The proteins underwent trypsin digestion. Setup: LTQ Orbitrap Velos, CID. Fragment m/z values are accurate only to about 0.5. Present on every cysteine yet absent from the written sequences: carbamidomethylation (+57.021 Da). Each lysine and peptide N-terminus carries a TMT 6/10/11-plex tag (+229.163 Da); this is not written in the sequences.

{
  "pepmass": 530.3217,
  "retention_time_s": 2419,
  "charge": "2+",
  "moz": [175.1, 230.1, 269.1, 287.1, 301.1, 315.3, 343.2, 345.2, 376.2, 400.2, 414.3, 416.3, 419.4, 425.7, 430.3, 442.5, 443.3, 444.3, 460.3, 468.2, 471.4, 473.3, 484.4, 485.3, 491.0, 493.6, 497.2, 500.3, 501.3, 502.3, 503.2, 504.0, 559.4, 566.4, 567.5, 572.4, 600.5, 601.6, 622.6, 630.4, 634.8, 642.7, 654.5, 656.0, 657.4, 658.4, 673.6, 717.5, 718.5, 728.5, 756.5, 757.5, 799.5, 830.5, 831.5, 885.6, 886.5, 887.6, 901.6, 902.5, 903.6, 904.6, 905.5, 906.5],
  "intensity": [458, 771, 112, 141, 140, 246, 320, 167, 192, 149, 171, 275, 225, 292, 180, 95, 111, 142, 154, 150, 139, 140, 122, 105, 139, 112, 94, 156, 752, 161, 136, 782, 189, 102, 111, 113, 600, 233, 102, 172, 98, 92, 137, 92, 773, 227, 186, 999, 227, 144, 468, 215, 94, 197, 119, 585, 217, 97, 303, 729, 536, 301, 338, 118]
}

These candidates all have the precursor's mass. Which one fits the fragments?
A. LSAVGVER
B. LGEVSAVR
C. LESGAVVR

The answer is A. Totals of matched b and y ions: 14 for A, 6 for B and 7 for C.

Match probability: 99%
Interpreted peaks: {"175.1": "y1", "315.3": "a1", "343.2": "b1", "430.3": "b2", "460.3": "y4", "473.3": "a3", "501.3": "b3", "502.3": "b3+i", "559.4": "y5", "600.5": "b4", "601.6": "b4+i", "630.4": "y6", "657.4": "b5", "658.4": "b5+i", "717.5": "y7", "718.5": "y7+i", "756.5": "b6", "757.5": "b6+i", "885.6": "b7", "886.5": "b7+i"}